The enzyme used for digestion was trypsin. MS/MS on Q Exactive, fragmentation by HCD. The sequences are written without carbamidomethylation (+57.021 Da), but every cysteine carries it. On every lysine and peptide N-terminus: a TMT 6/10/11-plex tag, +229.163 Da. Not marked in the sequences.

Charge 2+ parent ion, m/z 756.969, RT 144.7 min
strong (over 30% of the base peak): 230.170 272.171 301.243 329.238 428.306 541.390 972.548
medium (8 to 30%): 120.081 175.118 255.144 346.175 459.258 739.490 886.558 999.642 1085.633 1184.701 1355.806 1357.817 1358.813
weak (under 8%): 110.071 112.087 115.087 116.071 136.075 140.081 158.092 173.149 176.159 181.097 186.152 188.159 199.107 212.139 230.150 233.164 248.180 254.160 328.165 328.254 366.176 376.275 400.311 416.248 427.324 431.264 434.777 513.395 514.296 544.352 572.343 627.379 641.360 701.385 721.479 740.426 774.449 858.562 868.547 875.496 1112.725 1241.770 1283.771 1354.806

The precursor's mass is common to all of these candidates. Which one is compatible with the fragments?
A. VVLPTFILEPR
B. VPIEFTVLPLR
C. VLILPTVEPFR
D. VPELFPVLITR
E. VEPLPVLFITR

A fits best.

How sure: almost certain, 99%
Peak labels: 112.087 [R-NH3 immonium]; 120.081 [F immonium]; 158.092 [y1-NH3]; 175.118 [y1]; 181.097 [int(PT-H2O)]; 199.107 [int(PT)]; 230.170 [intact tag]; 254.160 [y2-H2O]; 255.144 [y2-NH3]; 272.171 [y2]; 301.243 [a1]; 328.165 [int(PTF-H2O)]; 329.238 [b1]; 346.175 [int(PTF)]; 400.311 [a2]; 428.306 [b2]; 459.258 [int(LPTF)]; 513.395 [a3]; 514.296 [y4]; 541.390 [b3]; 572.343 [int(PTFIL)]; 627.379 [y5]; 701.385 [int(PTFILE)]; 721.479 [b5-H2O]; 739.490 [b5]; 774.449 [y6]; 858.562 [a6]; 868.547 [b6-H2O]; 875.496 [y7]; 886.558 [b6]; 972.548 [y8]; 999.642 [b7]; 1085.633 [y9]; 1112.725 [b8]; 1184.701 [y10]; 1241.770 [b9]